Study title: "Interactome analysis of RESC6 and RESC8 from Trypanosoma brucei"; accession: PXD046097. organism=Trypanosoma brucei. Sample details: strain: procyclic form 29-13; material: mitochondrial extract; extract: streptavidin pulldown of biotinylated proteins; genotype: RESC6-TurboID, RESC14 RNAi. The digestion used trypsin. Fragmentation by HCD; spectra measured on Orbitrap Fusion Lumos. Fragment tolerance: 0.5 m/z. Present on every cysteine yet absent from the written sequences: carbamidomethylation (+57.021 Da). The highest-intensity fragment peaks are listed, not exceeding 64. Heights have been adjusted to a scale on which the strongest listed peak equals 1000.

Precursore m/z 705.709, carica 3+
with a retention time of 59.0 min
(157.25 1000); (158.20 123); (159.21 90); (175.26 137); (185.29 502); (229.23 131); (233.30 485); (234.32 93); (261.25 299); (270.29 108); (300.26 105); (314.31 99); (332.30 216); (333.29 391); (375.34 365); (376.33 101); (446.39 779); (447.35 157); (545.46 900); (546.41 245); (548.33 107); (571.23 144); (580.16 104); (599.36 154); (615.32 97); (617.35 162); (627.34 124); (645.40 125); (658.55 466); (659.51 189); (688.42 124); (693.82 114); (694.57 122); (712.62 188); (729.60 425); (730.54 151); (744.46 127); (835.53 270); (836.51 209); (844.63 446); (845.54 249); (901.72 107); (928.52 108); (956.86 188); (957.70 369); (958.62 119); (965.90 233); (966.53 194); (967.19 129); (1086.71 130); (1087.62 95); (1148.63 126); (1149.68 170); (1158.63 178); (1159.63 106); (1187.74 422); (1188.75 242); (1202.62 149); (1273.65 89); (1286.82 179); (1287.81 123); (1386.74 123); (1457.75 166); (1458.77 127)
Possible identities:
1) AIENYTHVTELDALVLSAR: 0.99
Modifications: none
Elemental formula: C93H151N25O31
Matched intensity: 67%
Source protein: REH2 DRSM domain-containing protein (Tb03.26J7.370, Q580M1)
Residues: 497-515
Organism: Trypanosoma brucei
Fragment annotation: 175.26 [y1], 333.29 [y3], 446.39 [y4], 545.46 [y5], 658.55 [y6], 729.60 [y7], 844.63 [y8], 957.70 [y9], 1086.71 [y10], 1187.74 [y11], 1286.82 [y12], 712.62 [y13(2+)], 901.72 [y16(2+)], 185.29 [b2], 314.31 [b3], 928.52 [b8], 1158.63 [b10], 580.16 [b10(2+)], 1386.74 [b12], 693.82 [b12(2+)], 1457.75 [b13], 229.23 [y2-NH3], 157.25 [a2 or y1-H2O], 835.53 [b15(2+) or y15-H2O(2+)], 447.35 [y4 13C], 546.41 [y5 13C], 659.51 [y6 13C], 730.54 [y7 13C], 845.54 [y8 13C], 958.62 [y9 13C], 1087.62 [y10 13C], 1159.63 [b10 13C], 1188.75 [y11 13C], 1287.81 [y12 13C], 1458.77 [b13 13C]